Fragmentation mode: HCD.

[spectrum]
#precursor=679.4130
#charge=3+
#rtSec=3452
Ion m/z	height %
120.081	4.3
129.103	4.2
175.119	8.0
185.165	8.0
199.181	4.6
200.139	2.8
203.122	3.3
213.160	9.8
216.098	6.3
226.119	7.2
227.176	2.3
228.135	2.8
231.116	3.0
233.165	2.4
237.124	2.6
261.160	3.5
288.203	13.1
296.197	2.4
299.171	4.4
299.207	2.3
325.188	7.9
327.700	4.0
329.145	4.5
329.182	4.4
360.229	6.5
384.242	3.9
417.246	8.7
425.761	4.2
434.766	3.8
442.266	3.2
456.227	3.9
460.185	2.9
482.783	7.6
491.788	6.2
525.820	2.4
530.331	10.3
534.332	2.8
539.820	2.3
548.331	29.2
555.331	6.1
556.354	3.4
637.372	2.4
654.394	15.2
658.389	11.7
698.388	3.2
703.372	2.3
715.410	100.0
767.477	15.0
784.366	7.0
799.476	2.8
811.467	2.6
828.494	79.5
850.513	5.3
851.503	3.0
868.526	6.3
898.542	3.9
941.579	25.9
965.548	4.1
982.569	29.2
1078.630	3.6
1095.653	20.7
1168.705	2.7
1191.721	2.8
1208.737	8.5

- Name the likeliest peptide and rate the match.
  KAVQQVITNLLIGQIELR
ID confidence: 0.99

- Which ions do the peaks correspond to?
  175.119 -> y1, 288.203 -> y2, 417.246 -> y3, 530.331 -> y4, 658.389 -> y5, 715.410 -> y6, 828.494 -> y7, 941.579 -> y8, 1168.705 -> y10, 200.139 -> b2, 299.207 -> b3, 555.331 -> b5, 654.394 -> b6, 327.700 -> b6^2, 767.477 -> b7, 384.242 -> b7^2, 868.526 -> b8, 434.766 -> b8^2, 982.569 -> b9, 491.788 -> b9^2, 1095.653 -> b10, 548.331 -> b10^2, 1208.737 -> b11, 698.388 -> y6-17, 811.467 -> y7-17, 637.372 -> b6-17, 850.513 -> b8-18, 851.503 -> b8-17, 425.761 -> b8-18^2, 965.548 -> b9-17, 482.783 -> b9-18^2, 1078.630 -> b10-17, 539.820 -> b10-17^2, 1191.721 -> b11-17, 185.165 -> internal-VI-28, 199.181 -> internal-LL-28, 213.160 -> internal-VI, 216.098 -> internal-TN, 227.176 -> internal-LL, 228.135 -> internal-VQ, 299.171 -> internal-AVQ, 329.182 -> internal-ITN, 442.266 -> internal-QVIT

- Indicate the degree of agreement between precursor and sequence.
  The calculated m/z is 679.4124, so the error is +0.9 ppm.